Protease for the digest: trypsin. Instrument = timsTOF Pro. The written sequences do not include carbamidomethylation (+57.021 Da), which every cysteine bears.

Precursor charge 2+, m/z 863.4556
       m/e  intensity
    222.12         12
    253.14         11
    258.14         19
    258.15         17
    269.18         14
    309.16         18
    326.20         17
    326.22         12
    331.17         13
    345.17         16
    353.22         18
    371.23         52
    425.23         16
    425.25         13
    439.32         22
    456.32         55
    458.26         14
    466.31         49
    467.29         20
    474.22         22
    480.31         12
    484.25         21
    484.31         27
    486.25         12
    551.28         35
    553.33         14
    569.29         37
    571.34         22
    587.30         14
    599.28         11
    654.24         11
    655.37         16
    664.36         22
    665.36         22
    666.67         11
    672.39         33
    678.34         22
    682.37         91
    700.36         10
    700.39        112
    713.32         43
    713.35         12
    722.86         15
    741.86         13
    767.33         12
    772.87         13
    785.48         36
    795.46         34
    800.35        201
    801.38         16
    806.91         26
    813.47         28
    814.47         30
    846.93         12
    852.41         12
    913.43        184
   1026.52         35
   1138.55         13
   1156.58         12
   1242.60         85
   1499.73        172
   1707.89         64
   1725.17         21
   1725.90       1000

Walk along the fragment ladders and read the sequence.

Taking the precursor at m/z 863.4556 with its charge of 2+, we get a neutral mass of 1724.897 Da.

We read the y series from the C-terminus, starting from water plus a proton (19.018):
y 484.25: +465.23 = a gap, left open
y 599.28: +115.03 = D
y 713.32: +114.04 = N
y 800.35: +87.03 = S
y 913.43: +113.08 = L/I
y 1026.52: +113.09 = L/I
y 1242.60: +216.08 = a gap that may be D + T, or E + S (this step gives no order)
y 1499.73: +257.13 = a gap that may be A + W, or E + K, or R + T (this step gives no order)
End of the y ladder to MH+: 226.17 = tentatively L/I + L/I

b series, N-terminal residue first, counted from a proton (1.007):
b 371.23: +370.22 = a gap, left open
b 484.31: +113.08 = L/I
b 571.34: +87.03 = S
b 700.39: +129.05 = E
b 813.47: +113.08 = L/I

Across the two ladders, b 371.23 to the complement of y 1499.73: 144.05 = a gap that may be G + S (this step gives no order)

The steps fix [gap 226.17][gap 144.05]LSELLSND[gap 465.23], where a mass stands for residues that they leave open. Each L may be isoleucine.

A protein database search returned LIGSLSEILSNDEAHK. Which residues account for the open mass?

LI accounts for the 226.17 gap (calc. 226.168).
GS accounts for the 144.05 gap (calc. 144.053).
EAHK accounts for the 465.23 gap (calc. 465.234).
Peptide mass: 1724.894 Da (calculated).

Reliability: high
What each peak is:
p: 1725.90
y7: 800.35
y8: 913.43
y14: 1499.73
b7: 700.39
b7-H2O: 682.37
y11: 1242.60
a5: 456.32
b4: 371.23
b5-H2O: 466.31
y6: 713.32
a8: 785.48
y9: 1026.52
b8-H2O: 795.46
b8: 813.47
b5: 484.31
y15++: 806.91
y12++: 678.34
b6: 571.34
y4: 484.25
b4-H2O: 353.22
internal-GSLS: 345.17
b6-H2O: 553.33
y14-NH3++: 741.86
y13-NH3++: 713.35
y5: 599.28